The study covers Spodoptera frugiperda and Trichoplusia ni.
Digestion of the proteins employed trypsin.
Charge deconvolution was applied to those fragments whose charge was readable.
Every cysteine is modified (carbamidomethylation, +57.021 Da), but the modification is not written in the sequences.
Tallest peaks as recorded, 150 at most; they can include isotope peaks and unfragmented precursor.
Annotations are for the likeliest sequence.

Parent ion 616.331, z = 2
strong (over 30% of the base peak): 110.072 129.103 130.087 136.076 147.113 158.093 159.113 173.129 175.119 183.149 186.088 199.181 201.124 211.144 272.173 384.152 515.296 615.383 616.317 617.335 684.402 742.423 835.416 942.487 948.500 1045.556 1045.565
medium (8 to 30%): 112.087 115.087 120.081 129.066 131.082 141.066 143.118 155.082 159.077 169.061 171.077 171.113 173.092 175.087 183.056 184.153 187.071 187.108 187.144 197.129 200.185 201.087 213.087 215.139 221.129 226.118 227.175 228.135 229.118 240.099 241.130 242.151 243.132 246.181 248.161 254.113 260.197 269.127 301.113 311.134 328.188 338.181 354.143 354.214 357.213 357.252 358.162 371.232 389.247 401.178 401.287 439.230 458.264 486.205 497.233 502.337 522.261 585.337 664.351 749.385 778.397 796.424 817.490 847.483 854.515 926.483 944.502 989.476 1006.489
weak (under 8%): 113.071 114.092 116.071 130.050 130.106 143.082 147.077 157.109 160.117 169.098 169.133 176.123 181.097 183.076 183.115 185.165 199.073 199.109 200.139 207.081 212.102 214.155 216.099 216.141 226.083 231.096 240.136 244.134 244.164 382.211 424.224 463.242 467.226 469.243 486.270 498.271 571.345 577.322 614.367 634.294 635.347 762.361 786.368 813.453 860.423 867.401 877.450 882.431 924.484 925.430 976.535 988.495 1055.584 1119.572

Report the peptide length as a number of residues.
It contains 12 residues.

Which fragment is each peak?
- 129.103: y1-H2O
- 130.087: y1-NH3
- 130.106: y1-H2O iso1
- 147.113: y1
- 159.113: a2
- 160.117: a2 iso1
- 169.098: b2-H2O
- 187.108: b2
- 260.197: y2
- 371.232: y3-H2O
- 577.322: y5
- 664.351: y6
- 778.397: y7
- 835.416: y8
- 948.500: y9
- 1045.556: y10

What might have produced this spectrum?
SVPLGNSSTELK
Match confidence: 99%

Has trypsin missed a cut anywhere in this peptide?
None were missed.